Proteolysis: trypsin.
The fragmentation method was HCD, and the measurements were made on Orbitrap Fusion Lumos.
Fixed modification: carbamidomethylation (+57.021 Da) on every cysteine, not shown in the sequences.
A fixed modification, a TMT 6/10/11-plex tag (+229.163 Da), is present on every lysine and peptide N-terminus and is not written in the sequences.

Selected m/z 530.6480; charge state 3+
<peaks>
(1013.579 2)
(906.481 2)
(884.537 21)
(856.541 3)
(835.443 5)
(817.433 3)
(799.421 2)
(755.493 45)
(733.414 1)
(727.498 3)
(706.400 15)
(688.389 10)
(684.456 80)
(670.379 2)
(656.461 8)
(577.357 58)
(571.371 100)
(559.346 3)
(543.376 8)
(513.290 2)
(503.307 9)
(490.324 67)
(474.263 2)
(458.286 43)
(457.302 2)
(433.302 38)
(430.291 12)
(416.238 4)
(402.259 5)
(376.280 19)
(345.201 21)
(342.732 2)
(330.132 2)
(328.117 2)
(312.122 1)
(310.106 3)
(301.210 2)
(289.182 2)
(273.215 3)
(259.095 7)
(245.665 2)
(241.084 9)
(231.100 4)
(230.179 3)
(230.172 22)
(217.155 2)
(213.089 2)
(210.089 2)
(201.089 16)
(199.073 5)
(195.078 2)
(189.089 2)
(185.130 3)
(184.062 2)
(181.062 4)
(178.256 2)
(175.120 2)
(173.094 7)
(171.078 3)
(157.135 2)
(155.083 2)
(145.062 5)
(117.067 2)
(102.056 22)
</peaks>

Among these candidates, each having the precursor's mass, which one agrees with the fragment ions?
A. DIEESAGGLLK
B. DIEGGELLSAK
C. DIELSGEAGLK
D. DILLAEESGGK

D, that is, DILLAEESGGK.

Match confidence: confident, 99%
Peak identities:
m/z 102.056: E immonium
m/z 117.067: internal SG-CO
m/z 145.062: internal SG
m/z 157.135: internal LA-CO
m/z 173.094: internal AE-CO
m/z 185.130: internal LA
m/z 201.089: internal AE
m/z 217.155: y2++
m/z 230.172: tag ion
m/z 231.100: internal EE-CO
m/z 241.084: internal EE-H2O
m/z 245.665: y3++
m/z 259.095: internal EE
m/z 289.182: y4++
m/z 312.122: internal AEE-H2O
m/z 330.132: internal AEE
m/z 345.201: b1
m/z 376.280: y1
m/z 430.291: a2
m/z 433.302: y2
m/z 458.286: b2
m/z 490.324: y3
m/z 543.376: a3
m/z 559.346: y4-H2O
m/z 571.371: b3
m/z 577.357: y4
m/z 656.461: a4
m/z 684.456: b4
m/z 688.389: y5-H2O
m/z 706.400: y5
m/z 727.498: a5
m/z 755.493: b5
m/z 817.433: y6-H2O
m/z 835.443: y6
m/z 856.541: a6
m/z 884.537: b6
m/z 906.481: y7
m/z 1013.579: b7